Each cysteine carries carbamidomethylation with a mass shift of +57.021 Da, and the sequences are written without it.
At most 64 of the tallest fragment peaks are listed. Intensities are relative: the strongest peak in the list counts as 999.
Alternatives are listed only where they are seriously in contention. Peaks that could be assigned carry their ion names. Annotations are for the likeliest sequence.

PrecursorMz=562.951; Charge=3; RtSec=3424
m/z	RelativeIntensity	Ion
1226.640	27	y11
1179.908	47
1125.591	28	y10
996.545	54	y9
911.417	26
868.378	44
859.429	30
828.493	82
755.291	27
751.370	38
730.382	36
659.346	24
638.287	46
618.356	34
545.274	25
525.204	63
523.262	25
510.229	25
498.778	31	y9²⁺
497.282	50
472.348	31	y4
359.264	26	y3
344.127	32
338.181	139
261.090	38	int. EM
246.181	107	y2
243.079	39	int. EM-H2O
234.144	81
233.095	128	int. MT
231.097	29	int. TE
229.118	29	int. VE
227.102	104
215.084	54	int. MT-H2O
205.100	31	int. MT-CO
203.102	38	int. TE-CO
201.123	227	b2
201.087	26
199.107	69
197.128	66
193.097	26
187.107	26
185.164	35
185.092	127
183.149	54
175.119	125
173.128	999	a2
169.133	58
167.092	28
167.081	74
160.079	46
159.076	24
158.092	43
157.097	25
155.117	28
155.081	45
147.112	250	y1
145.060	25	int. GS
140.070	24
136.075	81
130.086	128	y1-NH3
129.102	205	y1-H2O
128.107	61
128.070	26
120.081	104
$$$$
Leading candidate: TVEMTEN[Deamidated]GSHQLIVK
Estimated confidence: very likely, 95%
Alternative assignments: none close
Molecular formula: C71H119N19O26S; Calculated monoisotopic mass: 1685.8294 Da; Intensity explained: 53%; Cleavages seen: 8 of 14; Taxon: Homo sapiens; Measured neutral mass: 1685.831 Da; Stretches of unproven order: T1-V2, E3-M4, N7-Q11

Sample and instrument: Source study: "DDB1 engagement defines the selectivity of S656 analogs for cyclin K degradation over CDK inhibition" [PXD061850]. The sample comes from Homo sapiens. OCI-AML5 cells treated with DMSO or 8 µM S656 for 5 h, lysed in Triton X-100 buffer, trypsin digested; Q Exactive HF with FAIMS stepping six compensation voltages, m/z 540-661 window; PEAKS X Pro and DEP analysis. Protease: trypsin. Spectra were acquired by HCD fragmentation; the instrument was Q Exactive HF.